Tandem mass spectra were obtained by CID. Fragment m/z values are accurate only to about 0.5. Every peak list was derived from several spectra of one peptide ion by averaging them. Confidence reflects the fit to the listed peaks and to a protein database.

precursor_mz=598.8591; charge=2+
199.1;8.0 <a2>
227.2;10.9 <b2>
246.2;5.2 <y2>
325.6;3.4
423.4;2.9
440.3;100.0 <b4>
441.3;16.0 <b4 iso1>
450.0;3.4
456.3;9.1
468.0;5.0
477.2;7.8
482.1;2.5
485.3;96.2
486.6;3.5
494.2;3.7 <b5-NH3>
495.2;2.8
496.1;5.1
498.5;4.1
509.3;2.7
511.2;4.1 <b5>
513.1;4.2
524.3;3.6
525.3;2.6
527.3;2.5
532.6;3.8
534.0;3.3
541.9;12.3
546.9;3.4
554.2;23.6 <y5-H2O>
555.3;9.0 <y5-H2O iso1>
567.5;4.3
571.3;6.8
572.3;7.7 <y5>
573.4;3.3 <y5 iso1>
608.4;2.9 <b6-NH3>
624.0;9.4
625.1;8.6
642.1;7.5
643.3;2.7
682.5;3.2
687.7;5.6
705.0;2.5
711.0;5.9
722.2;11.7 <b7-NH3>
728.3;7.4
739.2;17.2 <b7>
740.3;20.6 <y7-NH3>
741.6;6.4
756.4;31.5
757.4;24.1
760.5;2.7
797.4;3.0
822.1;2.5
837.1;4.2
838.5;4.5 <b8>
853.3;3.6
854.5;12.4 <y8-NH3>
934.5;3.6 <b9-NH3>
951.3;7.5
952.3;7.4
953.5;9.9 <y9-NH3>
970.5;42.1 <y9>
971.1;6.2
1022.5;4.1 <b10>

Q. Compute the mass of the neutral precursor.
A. By the relation M = (m/z − 1.00728) × 2, M is 1195.704 Da.

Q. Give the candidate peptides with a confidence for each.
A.
* LLVNANNVLAR (99%)

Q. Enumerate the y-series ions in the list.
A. y2, y5 and y9.

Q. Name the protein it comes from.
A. HTH-type transcriptional regulator XapR (xapR, P23841), residues 77 to 87.

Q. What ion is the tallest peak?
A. m/z 440.3 is labelled b4, which refers to the first 4 residues (LLVN), charge 1+.